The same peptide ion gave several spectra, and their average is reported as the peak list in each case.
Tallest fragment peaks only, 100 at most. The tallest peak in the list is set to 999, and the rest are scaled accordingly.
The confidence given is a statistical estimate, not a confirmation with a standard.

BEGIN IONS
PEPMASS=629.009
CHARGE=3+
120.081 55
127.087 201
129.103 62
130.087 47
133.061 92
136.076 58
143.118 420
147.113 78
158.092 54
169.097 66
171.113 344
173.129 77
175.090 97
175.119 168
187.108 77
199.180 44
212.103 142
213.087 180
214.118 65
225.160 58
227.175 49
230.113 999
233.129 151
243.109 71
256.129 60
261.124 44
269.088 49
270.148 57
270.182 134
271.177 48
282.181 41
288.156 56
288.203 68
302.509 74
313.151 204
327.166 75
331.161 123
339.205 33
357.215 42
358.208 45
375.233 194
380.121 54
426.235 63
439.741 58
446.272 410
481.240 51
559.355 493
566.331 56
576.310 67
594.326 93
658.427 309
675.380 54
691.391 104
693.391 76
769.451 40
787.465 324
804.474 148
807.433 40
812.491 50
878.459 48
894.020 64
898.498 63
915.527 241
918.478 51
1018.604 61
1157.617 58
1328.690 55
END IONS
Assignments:
m/z 143.118: a2
m/z 158.092: y1-NH3
m/z 169.097: int VS-H2O
m/z 171.113: b2
m/z 175.119: y1
m/z 187.108: int VS
m/z 243.109: int NQ
m/z 270.148: int SSI-H2O
m/z 270.182: b3
m/z 271.177: y2-NH3
m/z 288.156: int SSI
m/z 288.203: y2
m/z 339.205: b4-H2O
m/z 357.215: b4
m/z 358.208: y3-NH3
m/z 375.233: y3
m/z 426.235: b5-H2O
m/z 446.272: y4
m/z 559.355: y5
m/z 658.427: y6
m/z 769.451: y7-H2O
m/z 787.465: y7
m/z 898.498: y8-NH3
m/z 915.527: y8
m/z 1157.617: y10
m/z 1328.690: y12
Plausible peptides:
- GIVSSIGNNQQEVLASLR - 0.99
Mods: none
Elemental formula: C79H137N25O28
Monoisotopic mass: 1884.0065 Da
Bond coverage: 13 of 17
Protein match: 3-oxoacyl-[acyl-carrier-protein] synthase 1 (fabB, P0A953)
Residues: 10-27
Residues the ladder does not order: G1-I2, S5-I6, G7-N8, N9-Q10

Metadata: The analysed material came from Escherichia coli. Fragmentation was done with HCD.